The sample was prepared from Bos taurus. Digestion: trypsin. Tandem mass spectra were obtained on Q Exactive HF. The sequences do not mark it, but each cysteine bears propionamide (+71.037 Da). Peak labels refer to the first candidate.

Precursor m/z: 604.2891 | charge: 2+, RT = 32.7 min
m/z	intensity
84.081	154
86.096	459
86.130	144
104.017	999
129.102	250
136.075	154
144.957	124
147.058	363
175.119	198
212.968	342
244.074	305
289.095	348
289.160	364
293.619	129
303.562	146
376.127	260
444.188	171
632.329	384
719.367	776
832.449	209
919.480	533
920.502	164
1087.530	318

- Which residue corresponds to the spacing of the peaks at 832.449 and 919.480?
  A gap of 87.031 fits serine (S), residue mass 87.032.

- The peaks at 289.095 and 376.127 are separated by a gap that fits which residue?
  Spacing 87.032 -> serine (S), residue mass 87.032.

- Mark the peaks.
  y1 +R at 175.119 | y2 +N at 289.160 | y5 +TLE at 632.329 | y6 +S at 719.367 | y7 +L at 832.449 | y8 +S at 919.480 | b2 +CN at 289.095 | b3 +S at 376.127 | a1 at 147.058 | immonium L/I at 86.096

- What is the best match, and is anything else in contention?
  #1 CNSLSTLENR | 99%

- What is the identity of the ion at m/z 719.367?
  m/z 719.367 is identified as y6, representing the last 6 residues (STLENR), charge 1+.

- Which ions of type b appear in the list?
  b2 and b3.

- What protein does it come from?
  Lysosome-associated membrane glycoprotein 2 (LAMP2, F6RXB9), residues 243 to 252.

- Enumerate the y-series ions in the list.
  y1, y2, y5, y6, y7 and y8.